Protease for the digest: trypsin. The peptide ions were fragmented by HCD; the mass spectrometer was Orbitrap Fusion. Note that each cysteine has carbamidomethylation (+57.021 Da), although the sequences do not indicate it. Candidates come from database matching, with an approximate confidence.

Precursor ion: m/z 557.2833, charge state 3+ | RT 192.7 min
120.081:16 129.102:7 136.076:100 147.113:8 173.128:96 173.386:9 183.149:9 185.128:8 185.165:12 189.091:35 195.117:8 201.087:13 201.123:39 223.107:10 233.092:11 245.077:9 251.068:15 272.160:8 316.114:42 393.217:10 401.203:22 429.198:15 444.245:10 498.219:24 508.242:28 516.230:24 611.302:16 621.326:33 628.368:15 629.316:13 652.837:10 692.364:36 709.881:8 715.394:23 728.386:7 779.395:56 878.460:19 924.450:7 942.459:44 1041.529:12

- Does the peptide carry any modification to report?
  Yes. Present: oxidation on M13.

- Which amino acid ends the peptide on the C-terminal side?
  Lysine, written K.

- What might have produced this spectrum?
  SIAEDIVYSALDM[+15.9949]VK (confidence 99%)

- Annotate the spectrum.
  136.076 immonium Y | 173.128 a2 | 779.395 y7 | 942.459 y8 | 316.114 int AED | 201.123 b2 | 692.364 y6 | 621.326 y5 | 508.242 y4 | 498.219 b5-H2O | 516.230 b5 | 715.394 y7-CH4SO | 401.203 b4 | 878.460 y8-CH4SO | 611.302 b6-H2O | 628.368 y6-CH4SO | 429.198 int IAED | 201.087 int AE | 629.316 b6 | 1041.529 y9 | 393.217 y3 | 444.245 y4-CH4SO | 245.077 int ED | 185.128 int IA | 147.113 y1 | 272.160 b3 | 129.102 y1-H2O | 728.386 b7 | 924.450 y8-H2O

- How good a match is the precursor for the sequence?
  theoretical_mz=557.2833; error=0.0 ppm.

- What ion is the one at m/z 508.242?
  m/z 508.242 represents y4, namely the last 4 residues (DMVK), charge 1+.

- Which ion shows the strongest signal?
  m/z 136.076 is immonium Y: the immonium ion of tyrosine.

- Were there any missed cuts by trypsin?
  Missed sites: 0.